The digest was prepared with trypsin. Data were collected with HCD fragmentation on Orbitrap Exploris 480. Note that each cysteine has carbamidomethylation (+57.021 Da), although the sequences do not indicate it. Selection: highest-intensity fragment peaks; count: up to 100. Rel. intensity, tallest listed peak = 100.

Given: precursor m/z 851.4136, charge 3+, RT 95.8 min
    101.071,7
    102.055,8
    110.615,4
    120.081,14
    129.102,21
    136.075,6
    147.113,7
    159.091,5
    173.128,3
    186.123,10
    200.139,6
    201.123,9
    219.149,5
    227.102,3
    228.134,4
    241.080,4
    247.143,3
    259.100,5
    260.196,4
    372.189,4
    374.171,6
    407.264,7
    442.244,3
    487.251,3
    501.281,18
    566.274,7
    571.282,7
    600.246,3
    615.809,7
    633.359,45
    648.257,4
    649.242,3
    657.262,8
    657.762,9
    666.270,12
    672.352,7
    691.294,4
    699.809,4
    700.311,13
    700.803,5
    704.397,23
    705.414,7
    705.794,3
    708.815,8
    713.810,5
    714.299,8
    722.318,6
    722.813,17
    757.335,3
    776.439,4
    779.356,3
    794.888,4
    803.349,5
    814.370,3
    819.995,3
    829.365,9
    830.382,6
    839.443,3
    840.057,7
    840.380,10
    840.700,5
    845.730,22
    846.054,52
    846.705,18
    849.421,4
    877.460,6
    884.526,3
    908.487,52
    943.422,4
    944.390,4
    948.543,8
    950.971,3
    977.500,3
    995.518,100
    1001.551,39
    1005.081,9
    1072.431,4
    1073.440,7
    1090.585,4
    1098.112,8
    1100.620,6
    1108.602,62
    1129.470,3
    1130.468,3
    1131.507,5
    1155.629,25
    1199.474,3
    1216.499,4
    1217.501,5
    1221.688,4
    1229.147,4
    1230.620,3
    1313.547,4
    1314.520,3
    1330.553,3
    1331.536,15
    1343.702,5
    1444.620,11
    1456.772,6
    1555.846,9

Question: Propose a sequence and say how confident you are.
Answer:
1. GKQQEEEN(deam)EGSNILSGFAPEFLK: 98%

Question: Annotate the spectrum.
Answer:
m/z 147.11: y1+
m/z 260.20: y2+
m/z 407.26: y3+
m/z 633.36: y5+
m/z 704.40: y6+
m/z 908.49: y8+
m/z 995.52: y9+
m/z 1108.60: y10+
m/z 1221.69: y11+
m/z 186.12: b2+
m/z 442.24: b4+
m/z 571.28: b5+
m/z 829.37: b7+
m/z 944.39: b8+
m/z 1073.44: b9+
m/z 1130.47: b10+
m/z 1217.50: b11+
m/z 1331.54: b12+
m/z 666.27: b12++
m/z 1444.62: b13+
m/z 722.81: b13++
m/z 779.36: b14++
m/z 129.10: y1-H2O+
m/z 977.50: y9-H2O+
m/z 1090.59: y10-H2O+
m/z 1199.47: b11-H2O+
m/z 600.25: b11-H2O++
m/z 1314.52: b12-NH3+
m/z 657.26: b12-H2O++
m/z 657.76: b12-NH3++
m/z 713.81: b13-H2O++
m/z 714.30: b13-NH3++
m/z 845.73: prec-NH3+++
m/z 173.13: int(LS-CO)
m/z 200.14: int(NI-CO)
m/z 201.12: int(LS)
m/z 227.10: int(PE)
m/z 228.13: int(NI)
m/z 372.19: int(GSNI)
m/z 374.17: int(PEF)
m/z 487.25: int(PEFL)
m/z 101.07: Imm-Q
m/z 102.06: Imm-E
m/z 120.08: Imm-F

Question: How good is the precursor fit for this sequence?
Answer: With a calculated m/z of 851.4099, the error comes to +4.4 ppm.

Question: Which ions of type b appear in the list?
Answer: b2, b4, b5, b7, b8, b9, b10, b11, b12, b13 and b14.

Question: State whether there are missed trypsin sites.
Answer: 1, on the C-terminal side of K2.

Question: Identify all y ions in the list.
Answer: y1, y2, y3, y5, y6, y8, y9, y10 and y11.